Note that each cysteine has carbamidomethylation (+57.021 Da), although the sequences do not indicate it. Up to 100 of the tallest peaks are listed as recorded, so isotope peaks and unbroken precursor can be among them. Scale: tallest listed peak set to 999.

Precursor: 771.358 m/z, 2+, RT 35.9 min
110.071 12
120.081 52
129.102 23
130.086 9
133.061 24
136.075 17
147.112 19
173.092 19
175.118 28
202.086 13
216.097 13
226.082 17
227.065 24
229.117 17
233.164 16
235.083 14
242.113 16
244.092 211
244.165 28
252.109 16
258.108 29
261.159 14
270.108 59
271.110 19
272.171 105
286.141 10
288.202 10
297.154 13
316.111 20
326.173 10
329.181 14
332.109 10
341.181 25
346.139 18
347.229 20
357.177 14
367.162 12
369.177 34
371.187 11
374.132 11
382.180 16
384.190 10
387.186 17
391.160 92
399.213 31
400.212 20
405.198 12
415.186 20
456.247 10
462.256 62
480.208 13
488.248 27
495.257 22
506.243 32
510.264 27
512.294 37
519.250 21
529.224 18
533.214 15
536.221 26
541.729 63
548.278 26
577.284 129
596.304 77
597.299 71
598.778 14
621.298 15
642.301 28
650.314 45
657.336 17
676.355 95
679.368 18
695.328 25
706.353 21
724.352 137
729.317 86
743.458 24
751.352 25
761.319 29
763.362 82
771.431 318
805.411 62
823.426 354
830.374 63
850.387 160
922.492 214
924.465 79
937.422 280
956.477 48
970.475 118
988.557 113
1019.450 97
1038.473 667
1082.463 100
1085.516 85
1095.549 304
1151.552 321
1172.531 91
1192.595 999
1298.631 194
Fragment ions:
147.112 y1+
347.229 y3+
462.256 y4+
577.284 y5+
763.362 y6+
382.180 y6++
850.387 y7+
937.422 y8+
1038.473 y9+
1151.552 y10+
1298.631 y11+
244.092 b2+
391.160 b3+
129.102 y1-H2O+
130.086 y1-NH3+
226.082 b2-H2O+
227.065 b2-NH3+
374.132 b3-NH3+
216.097 a2+
332.109 internal DDT
120.081 immonium F
Peptide matches:
- DQFLTSSWDDTVK | 99%
Mods: none
Theoretical neutral mass: 1540.7046 Da
Intensity explained: 33%
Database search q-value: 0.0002
Neutral mass: 1540.701 Da
Residues whose order the peaks leave open: D1-Q2, T11-V12

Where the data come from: Sample species: Polytomella sp. SAG 198.80. Conditions of this sample: strain: SAG 198.80; material: cells; medium: HBP medium with butyrate (1 gC/L); time: exponential growth phase. enzyme=trypsin. The data come from Q Exactive HF.